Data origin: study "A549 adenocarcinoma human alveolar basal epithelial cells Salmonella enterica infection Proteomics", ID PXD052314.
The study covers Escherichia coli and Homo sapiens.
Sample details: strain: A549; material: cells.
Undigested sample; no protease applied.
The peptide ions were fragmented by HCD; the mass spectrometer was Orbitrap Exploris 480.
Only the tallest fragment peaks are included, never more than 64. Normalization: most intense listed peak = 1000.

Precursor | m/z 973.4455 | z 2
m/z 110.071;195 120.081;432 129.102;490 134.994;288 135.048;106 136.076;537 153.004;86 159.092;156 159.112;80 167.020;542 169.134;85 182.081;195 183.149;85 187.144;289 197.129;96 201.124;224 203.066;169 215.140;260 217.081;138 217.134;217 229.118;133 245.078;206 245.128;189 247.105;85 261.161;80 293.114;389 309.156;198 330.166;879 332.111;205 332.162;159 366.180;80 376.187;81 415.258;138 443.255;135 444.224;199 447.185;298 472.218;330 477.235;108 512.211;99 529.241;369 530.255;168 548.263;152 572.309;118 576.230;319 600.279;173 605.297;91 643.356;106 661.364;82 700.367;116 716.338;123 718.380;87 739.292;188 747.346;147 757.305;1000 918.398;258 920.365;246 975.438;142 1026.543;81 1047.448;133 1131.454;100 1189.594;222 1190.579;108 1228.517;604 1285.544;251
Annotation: y1 +Y = 182.08 | y6 = 757.31 | y7 +Y = 920.37 | y9 +PN = 1131.45 | y10 +P = 1228.52 | y11 +G = 1285.54 | b2 +TL = 215.14 | b3 +D = 330.17 | b4 +I = 443.26 | b6 +FA = 661.36 | b7 +G = 718.38 | b11 = 1189.59 | y2-H2O = 293.11 | y6-H2O = 739.29 | b2-H2O = 197.13 | b5-H2O = 572.31 | b7-H2O = 700.37 | a2 = 187.14 | a4 = 415.26 | int. LD-CO = 201.12 | int. SD = 203.07 | int. DE-CO = 217.08 | int. PF-CO = 217.13 | int. LD = 229.12 | int. DE = 245.08 | int. PF = 245.13 | int. IF = 261.16 | int. PPN = 309.16 | int. SDE = 332.11 | int. PFS = 332.16 | int. GPPN = 366.18 | int. DIF = 376.19 | int. PPNY = 472.22 | int. PFSDE = 576.23 | int. PPNYPF = 716.34 | imm. F = 120.08 | imm. Y = 136.08
Peptide matches:
* TLDIFAGPPNYPFSDEY: high, 99%
Modifications: none; Theoretical neutral mass: 1944.8782 Da; Precursor mass error: -0.9 ppm; Matched intensity: 66%; Order not shown by the fragments: T1-L2, F5-A6, P9-N10, P12-E16